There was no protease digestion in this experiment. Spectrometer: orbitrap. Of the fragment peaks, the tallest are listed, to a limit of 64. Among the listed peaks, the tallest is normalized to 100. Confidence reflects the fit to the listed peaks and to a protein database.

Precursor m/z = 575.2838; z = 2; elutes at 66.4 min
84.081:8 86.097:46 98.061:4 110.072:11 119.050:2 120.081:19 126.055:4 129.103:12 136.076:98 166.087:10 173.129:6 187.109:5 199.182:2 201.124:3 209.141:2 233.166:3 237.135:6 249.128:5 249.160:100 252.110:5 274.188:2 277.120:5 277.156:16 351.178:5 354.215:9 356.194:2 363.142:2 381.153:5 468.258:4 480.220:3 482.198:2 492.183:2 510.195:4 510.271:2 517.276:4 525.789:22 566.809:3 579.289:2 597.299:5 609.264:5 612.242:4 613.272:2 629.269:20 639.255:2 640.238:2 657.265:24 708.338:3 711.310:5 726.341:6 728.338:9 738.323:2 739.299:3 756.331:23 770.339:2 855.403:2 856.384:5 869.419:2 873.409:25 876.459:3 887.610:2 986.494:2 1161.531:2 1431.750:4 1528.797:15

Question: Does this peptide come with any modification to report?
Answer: No, nothing to report.

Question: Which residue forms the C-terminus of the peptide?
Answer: V, valine.

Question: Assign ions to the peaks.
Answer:
imm(L/I) 86.097
imm(H) 110.072
imm(F) 120.081
imm(Y) 136.076
int HV-CO 209.141
int HV 237.135
a2+ 249.160
int NH 252.110
int FE 277.120
b2+ 277.156
int NHV 351.178
y3+ 354.215
int ENH-H2O 363.142
int ENH 381.153
y4+ 468.258
int ENHV 480.220
int EENH 510.195
y5-H2O+ 579.289
y5+ 597.299
y6-H2O+ 708.338
y6+ 726.341
y7-H2O+ 855.403
y7-NH3+ 856.384
y7+ 873.409
y8+ 986.494

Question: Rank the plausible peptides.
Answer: YIFEENHVV
ID confidence: 0.99

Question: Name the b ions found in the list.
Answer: b2.

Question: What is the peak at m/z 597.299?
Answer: m/z 597.299: y5+, the last 5 residues (ENHVV), charge 1+.